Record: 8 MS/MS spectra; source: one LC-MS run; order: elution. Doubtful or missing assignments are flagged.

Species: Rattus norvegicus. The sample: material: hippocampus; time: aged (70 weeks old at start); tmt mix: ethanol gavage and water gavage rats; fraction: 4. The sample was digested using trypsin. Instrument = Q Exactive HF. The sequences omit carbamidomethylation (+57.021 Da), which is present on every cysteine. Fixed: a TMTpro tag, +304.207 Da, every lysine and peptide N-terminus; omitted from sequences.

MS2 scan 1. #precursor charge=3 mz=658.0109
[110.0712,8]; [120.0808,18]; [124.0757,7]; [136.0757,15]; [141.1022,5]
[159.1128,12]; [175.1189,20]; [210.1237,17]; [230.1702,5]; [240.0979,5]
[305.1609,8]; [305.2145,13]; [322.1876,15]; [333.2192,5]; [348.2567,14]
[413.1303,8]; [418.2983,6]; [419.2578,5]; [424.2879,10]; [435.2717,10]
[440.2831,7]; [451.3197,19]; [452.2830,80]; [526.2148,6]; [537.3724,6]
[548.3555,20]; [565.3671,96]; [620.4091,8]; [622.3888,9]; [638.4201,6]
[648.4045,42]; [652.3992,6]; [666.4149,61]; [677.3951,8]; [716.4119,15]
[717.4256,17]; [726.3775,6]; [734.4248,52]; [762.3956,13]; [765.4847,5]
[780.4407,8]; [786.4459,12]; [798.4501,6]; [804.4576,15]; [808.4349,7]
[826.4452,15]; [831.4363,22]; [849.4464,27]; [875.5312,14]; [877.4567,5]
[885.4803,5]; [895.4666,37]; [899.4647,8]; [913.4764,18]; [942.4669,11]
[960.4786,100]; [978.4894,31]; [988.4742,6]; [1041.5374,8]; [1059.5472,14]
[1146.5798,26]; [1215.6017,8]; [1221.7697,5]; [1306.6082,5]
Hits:
* FLTCSVE[Dehydrated]DGELIFR (tentative, 60%)
* FLTCSVED[Dehydrated]GELIFR (doubtful, 25%)
Same sequence; the site is what is uncertain.
Taxon: Rattus norvegicus
Precursor neutral mass: 1971.011 Da
Annotation (first sequence):
* 120.0808 = immonium F
* 175.1189 = y1
* 305.1609 = y2-NH3
* 305.2145 = intact tag
* 322.1876 = y2
* 413.1303 = int(E[Dehydrated]DGE)
* 424.2879 = a1
* 435.2717 = y3
* 452.2830 = b1
* 537.3724 = a2
* 548.3555 = y4
* 565.3671 = b2
* 638.4201 = a3
* 648.4045 = b3-H2O
* 666.4149 = b3
* 677.3951 = y5
* 716.4119 = y6-H2O
* 734.4248 = y6
* 798.4501 = a4
* 808.4349 = b4-H2O
* 826.4452 = b4
* 831.4363 = y7-H2O
* 849.4464 = y7
* 885.4803 = a5
* 895.4666 = b5-H2O
* 913.4764 = b5
* 942.4669 = y8-H2O
* 960.4786 = y8
* 1041.5374 = y9-H2O
* 1059.5472 = y9
* 1146.5798 = y10
* 1306.6082 = y11

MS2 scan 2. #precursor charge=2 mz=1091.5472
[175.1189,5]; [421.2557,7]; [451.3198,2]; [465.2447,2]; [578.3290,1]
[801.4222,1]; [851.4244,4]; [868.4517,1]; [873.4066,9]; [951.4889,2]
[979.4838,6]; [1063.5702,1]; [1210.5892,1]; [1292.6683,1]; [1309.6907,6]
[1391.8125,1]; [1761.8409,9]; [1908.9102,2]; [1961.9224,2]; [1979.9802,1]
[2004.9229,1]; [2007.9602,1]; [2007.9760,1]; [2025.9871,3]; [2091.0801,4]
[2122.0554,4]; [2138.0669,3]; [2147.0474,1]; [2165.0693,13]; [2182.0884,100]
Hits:
* CITGDQLGALYQDFVR and a sodium ion in place of a proton (+21.982 Da), position not fixed by the fragments (tentative, 40%)
Precursor neutral mass: 2181.080 Da
Annotation:
* 175.1189 = y1
* 421.2557 = y3
* 465.2447 = b1
* 578.3290 = b2
* 873.4066 = b5
* 1292.6683 = y11-NH3
* 1309.6907 = y11
* 1761.8409 = b13
* 1908.9102 = b14
* 1979.9802 = a15
* 2007.9760 = b15
* 2182.0884 = p

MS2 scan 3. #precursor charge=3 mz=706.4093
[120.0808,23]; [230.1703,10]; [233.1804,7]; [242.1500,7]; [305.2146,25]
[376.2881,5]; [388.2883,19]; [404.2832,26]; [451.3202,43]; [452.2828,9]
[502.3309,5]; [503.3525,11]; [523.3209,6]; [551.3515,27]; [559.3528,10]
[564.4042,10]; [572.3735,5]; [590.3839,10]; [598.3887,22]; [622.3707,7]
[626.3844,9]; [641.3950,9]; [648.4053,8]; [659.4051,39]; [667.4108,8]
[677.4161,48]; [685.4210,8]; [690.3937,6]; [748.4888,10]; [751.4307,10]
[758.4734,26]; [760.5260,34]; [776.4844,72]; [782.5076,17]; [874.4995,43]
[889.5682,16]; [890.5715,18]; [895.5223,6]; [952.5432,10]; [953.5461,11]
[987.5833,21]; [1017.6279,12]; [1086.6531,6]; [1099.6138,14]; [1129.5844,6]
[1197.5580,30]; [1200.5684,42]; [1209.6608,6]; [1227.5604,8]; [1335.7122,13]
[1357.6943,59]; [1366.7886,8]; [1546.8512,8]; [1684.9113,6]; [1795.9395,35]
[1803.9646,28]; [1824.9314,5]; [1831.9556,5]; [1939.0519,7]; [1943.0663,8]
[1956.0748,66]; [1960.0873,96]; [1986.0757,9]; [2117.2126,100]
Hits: no peptide assigned
Precursor neutral mass: 2116.206 Da

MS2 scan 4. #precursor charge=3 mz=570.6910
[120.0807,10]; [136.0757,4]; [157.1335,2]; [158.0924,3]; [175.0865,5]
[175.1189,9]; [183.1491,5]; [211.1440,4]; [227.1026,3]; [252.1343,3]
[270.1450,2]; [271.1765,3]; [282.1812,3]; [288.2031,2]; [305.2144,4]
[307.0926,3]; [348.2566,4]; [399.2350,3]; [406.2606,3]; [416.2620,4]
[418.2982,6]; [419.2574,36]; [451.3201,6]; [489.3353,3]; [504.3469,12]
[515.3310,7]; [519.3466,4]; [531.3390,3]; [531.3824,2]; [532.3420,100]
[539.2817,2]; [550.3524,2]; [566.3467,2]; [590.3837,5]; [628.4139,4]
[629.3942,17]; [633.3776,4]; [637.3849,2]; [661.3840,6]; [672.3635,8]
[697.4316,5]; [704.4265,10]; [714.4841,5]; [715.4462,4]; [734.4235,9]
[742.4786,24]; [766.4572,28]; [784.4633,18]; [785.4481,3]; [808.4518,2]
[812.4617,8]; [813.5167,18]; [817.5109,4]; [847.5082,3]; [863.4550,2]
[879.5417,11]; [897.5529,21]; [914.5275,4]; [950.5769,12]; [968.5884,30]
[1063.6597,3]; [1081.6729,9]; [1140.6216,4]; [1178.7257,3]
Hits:
* NLPLALS[Dehydrated]SLVQLR (leaning, 75%)
* NLPLALSS[Dehydrated]LVQLR (doubtful, 15%)
Same sequence; the site is what is uncertain.
Taxon: Rattus norvegicus
Precursor neutral mass: 1709.051 Da
Annotation (first sequence):
* 158.0924 = y1-NH3
* 175.1189 = y1
* 183.1491 = int(LP-CO)
* 211.1440 = int(LP)
* 252.1343 = int(LS[Dehydrated]S-H2O)
* 270.1450 = int(LS[Dehydrated]S)
* 271.1765 = y2-NH3
* 282.1812 = int(PLA)
* 288.2031 = y2
* 305.2144 = intact tag
* 399.2350 = y3-NH3
* 416.2620 = y3
* 419.2574 = b1
* 504.3469 = a2
* 515.3310 = y4
* 532.3420 = b2
* 628.4139 = y5
* 629.3942 = b3
* 697.4316 = y6-H2O
* 714.4841 = a4
* 715.4462 = y6
* 742.4786 = b4
* 766.4572 = y7-H2O
* 784.4633 = y7
* 813.5167 = b5
* 879.5417 = y8-H2O
* 897.5529 = y8
* 950.5769 = y9-H2O
* 968.5884 = y9
* 1063.6597 = y10-H2O
* 1081.6729 = y10
* 1178.7257 = y11

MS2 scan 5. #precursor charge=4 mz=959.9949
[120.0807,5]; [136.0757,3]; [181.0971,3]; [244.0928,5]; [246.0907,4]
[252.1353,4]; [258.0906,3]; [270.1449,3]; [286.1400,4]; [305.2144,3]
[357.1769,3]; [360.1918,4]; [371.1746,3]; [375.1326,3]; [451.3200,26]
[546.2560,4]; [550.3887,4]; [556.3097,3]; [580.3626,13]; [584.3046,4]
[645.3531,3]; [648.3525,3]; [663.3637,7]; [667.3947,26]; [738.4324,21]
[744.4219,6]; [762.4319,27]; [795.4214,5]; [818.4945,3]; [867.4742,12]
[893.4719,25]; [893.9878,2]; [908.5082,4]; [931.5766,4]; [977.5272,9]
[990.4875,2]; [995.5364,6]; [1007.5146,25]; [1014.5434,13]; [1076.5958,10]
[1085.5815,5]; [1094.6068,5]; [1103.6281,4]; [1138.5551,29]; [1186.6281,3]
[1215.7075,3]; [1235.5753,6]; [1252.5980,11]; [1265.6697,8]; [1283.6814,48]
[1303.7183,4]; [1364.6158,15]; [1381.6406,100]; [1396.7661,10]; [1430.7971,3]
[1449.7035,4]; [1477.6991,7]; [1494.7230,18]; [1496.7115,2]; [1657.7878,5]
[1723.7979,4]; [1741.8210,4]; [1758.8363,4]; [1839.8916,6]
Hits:
* PSSSVMNMNEIYTVLGQGEVLPTAFEASEK (confident, 98%)
Modifications: only the fixed ones
Chemical formula: C156[13C]14H272N36[15N]4O55S2
Error: -0.1 ppm
Intensity explained: 84%
Taxon: Rattus norvegicus
Precursor neutral mass: 3835.950 Da
Order not fixed by the main ion series: P1-S4, V14-V20
Annotation:
* 120.0807 = immonium F
* 136.0757 = immonium Y
* 244.0928 = int(NE)
* 246.0907 = int(MN)
* 252.1353 = int(PTA-H2O)
* 270.1449 = int(PTA)
* 286.1400 = int(GEV)
* 305.2144 = intact tag
* 357.1769 = int(NEI)
* 375.1326 = int(MNE)
* 451.3200 = y1
* 546.2560 = int(PTAFE)
* 580.3626 = y2
* 645.3531 = b4-H2O
* 663.3637 = b4
* 667.3947 = y3
* 738.4324 = y4
* 744.4219 = b5-H2O
* 762.4319 = b5
* 867.4742 = y5
* 893.4719 = b6
* 990.4875 = b7-NH3
* 1007.5146 = b7
* 1014.5434 = y6
* 1085.5815 = y7
* 1138.5551 = b8
* 1186.6281 = y8
* 1235.5753 = b9-NH3
* 1252.5980 = b9
* 1265.6697 = y9-H2O
* 1283.6814 = y9
* 1364.6158 = b10-NH3
* 1381.6406 = b10
* 1396.7661 = y10
* 1477.6991 = b11-NH3
* 1494.7230 = b11
* 1657.7878 = b12
* 1741.8210 = b13-NH3
* 1758.8363 = b13
* 1839.8916 = b14-H2O

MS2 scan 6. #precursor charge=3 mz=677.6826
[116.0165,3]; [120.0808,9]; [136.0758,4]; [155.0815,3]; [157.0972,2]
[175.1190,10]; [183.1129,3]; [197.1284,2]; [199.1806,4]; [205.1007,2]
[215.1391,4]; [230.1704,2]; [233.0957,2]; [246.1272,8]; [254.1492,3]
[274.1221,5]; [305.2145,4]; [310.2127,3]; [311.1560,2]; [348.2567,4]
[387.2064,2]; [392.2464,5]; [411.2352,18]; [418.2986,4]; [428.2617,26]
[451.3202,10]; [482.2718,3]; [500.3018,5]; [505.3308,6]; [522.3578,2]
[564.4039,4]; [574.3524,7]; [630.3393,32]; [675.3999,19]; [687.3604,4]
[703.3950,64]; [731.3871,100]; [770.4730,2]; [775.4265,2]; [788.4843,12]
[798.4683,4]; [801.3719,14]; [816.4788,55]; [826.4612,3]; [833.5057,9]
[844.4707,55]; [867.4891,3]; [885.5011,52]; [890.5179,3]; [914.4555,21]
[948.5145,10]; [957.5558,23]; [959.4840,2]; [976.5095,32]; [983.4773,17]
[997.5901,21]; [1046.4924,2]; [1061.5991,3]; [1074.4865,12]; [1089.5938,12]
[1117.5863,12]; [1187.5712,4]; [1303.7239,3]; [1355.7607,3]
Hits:
* SLS[Phospho]ELCLITMAPGVR (confident, 99%)
Modifications: phosphorylation on S3
Chemical formula: C78[13C]7H149N20[15N]2O28PS2
Error: -0.3 ppm
Intensity explained: 71%
Precursor neutral mass: 2030.026 Da
Order not fixed by the main ion series: S3-E4, M10-A11, P12-V14
Annotation:
* 155.0815 = int(PG)
* 157.0972 = int(GV)
* 175.1190 = y1
* 197.1284 = int(IT-H2O)
* 205.1007 = int(TM-CO)
* 215.1391 = int(IT)
* 233.0957 = int(TM)
* 246.1272 = int(LC-CO)
* 254.1492 = int(PGV)
* 274.1221 = int(LC)
* 305.2145 = intact tag
* 387.2064 = int(LCL)
* 392.2464 = b1
* 411.2352 = y4-NH3
* 428.2617 = y4
* 482.2718 = y5-NH3
* 505.3308 = b2
* 574.3524 = b3-H3PO4
* 630.3393 = y6
* 703.3950 = b4-H3PO4
* 731.3871 = y7
* 801.3719 = b4
* 816.4788 = b5-H3PO4
* 826.4612 = y8-H2O
* 844.4707 = y8
* 914.4555 = b5
* 957.5558 = y9
* 976.5095 = b6-H3PO4
* 1046.4924 = a6
* 1074.4865 = b6
* 1089.5938 = b7-H3PO4
* 1117.5863 = y10
* 1187.5712 = b7
* 1303.7239 = b9-H3PO4

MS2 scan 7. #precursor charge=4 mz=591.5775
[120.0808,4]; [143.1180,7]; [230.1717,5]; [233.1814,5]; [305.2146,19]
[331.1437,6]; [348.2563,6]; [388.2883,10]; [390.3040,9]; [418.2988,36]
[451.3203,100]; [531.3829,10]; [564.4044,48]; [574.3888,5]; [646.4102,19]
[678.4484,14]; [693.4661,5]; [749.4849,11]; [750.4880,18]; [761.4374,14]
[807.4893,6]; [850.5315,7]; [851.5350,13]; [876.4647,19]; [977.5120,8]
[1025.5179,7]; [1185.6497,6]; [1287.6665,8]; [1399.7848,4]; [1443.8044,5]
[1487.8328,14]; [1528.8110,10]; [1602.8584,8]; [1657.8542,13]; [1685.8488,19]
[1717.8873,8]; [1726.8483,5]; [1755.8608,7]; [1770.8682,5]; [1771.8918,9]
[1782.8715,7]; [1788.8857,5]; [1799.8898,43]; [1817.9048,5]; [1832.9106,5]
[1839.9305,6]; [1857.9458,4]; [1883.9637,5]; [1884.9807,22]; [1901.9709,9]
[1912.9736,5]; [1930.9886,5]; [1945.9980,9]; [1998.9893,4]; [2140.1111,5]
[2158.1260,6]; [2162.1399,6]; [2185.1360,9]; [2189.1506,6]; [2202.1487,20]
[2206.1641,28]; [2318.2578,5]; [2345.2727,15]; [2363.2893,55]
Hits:
* ILDDDTIITTLENLK + a calcium ion in place of two protons (+37.947 Da) (site open) (fairly confident, 90%)
Precursor neutral mass: 2362.281 Da
Annotation:
* 305.2146 = intact tag
* 390.3040 = a1
* 418.2988 = b1
* 451.3203 = y1
* 531.3829 = b2
* 564.4044 = y2
* 646.4102 = b3
* 678.4484 = y3
* 761.4374 = b4
* 876.4647 = b5
* 977.5120 = b6
* 1487.8328 = y10
* 1602.8584 = y11
* 1657.8542 = a12
* 1685.8488 = b12
* 1717.8873 = y12
* 1771.8918 = a13
* 1782.8715 = b13-NH3
* 1799.8898 = b13
* 1832.9106 = y13
* 1884.9807 = a14
* 1912.9736 = b14
* 1945.9980 = y14
* 2363.2893 = p

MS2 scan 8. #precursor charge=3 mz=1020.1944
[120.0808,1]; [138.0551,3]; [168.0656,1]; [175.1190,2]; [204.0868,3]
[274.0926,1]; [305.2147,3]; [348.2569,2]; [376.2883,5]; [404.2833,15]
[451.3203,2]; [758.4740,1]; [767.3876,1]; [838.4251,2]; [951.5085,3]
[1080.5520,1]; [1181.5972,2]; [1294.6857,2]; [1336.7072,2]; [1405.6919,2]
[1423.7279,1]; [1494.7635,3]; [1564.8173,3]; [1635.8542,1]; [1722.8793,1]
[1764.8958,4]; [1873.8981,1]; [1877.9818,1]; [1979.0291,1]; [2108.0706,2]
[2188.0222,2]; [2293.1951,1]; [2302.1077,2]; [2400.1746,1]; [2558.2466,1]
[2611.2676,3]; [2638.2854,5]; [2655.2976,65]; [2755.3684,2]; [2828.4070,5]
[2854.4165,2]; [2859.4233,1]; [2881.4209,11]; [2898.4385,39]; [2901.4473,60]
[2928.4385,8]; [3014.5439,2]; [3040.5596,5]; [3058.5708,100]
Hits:
* VPGTVLGQEEVEAELTELAMGFLGSR plus a sodium ion in place of a proton (+21.982 Da), site not determined (fairly confident, 90%)
Taxon: Rattus norvegicus
Precursor neutral mass: 3057.561 Da
Annotation:
* 120.0808 = immonium F
* 175.1190 = y1
* 305.2147 = intact tag
* 376.2883 = a1
* 404.2833 = b1
* 758.4740 = b5
* 767.3876 = y7
* 838.4251 = y8
* 951.5085 = y9
* 1080.5520 = y10
* 1181.5972 = y11
* 1294.6857 = y12
* 1336.7072 = b10
* 1423.7279 = y13
* 1494.7635 = y14
* 1564.8173 = b12
* 1635.8542 = b13
* 1722.8793 = y16
* 1764.8958 = b14
* 1877.9818 = b15
* 1979.0291 = b16
* 2108.0706 = b17
* 2188.0222 = y20
* 2400.1746 = y22
* 2558.2466 = y24
* 2638.2854 = y25-NH3
* 2655.2976 = y25
* 3058.5708 = p